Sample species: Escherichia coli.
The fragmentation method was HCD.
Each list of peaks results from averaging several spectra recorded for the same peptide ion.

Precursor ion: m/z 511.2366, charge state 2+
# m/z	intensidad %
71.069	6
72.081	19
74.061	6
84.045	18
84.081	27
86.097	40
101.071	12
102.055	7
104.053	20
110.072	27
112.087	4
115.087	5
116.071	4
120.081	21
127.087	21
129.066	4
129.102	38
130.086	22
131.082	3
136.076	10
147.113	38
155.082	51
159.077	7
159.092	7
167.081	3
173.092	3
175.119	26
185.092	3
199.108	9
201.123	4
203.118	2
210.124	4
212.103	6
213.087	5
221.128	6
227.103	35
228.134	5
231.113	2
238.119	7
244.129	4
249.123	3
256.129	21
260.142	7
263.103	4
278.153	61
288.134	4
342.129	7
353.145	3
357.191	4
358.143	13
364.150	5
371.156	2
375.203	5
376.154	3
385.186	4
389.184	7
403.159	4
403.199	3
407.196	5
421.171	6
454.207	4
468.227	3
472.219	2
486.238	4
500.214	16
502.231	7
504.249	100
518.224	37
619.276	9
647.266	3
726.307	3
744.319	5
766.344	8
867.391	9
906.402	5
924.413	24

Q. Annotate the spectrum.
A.
74.061 imm. T
84.045 imm. E-H2O
84.081 imm. K-NH3
102.055 imm. E
104.053 imm. M
120.081 imm. F
127.087 a2
129.102 y1-H2O
130.086 y1-NH3
131.082 internal GT-CO
147.113 y1
155.082 b2
159.077 internal GT
185.092 internal DP-CO
199.108 internal PE-CO
213.087 internal DP
221.128 internal TF-CO
227.103 internal PE
228.134 a3
231.113 internal TF-H2O
238.119 b3-H2O
249.123 internal TF
256.129 b3
260.142 y2-H2O
263.103 internal FD
278.153 y2
342.129 internal DPE
358.143 internal PEM
364.150 internal TFD
375.203 a4
385.186 b4-H2O
389.184 y3-H2O
403.199 b4
407.196 y3
421.171 internal GTFD
486.238 y4-H2O
500.214 b5-H2O
502.231 prec-H2O^2
504.249 y4
518.224 b5
619.276 y5
726.307 b7-H2O
744.319 b7
766.344 y6
867.391 y7
906.402 y8-H2O
924.413 y8

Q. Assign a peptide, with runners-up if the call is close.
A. PGTFDPEMK
Match confidence: secure

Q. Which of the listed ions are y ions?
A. y1, y2, y3, y4, y5, y6, y7 and y8.

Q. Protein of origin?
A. Cell division protein ZipA (zipA, P77173), residues 251 to 259.